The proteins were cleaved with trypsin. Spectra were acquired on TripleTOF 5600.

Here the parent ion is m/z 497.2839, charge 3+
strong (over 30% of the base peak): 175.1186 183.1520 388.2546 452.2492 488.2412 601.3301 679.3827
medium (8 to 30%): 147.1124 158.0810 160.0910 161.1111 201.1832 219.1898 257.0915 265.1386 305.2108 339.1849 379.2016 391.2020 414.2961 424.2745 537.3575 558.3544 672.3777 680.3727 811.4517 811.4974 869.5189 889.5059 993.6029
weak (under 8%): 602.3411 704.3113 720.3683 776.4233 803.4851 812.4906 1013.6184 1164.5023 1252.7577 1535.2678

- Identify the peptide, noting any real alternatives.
  [+304.2054]-M[+15.9949]IGGPILPSER - 0.99

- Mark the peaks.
    175.1186 y1
  488.2412 y4
  601.3301 y5
  811.4517 y7
  452.2492 b1
  679.3827 b4
  776.4233 b5
  889.5059 b6
  558.3544 b3-CH4SO
  305.2108 tag ion

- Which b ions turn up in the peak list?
  b1, b4, b5 and b6.

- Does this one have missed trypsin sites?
  The peptide contains none.

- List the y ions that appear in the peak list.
  y1, y4, y5 and y7.

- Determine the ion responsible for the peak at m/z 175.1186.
  m/z 175.1186 is due to y1, that is, the last residue (R), charge 1+.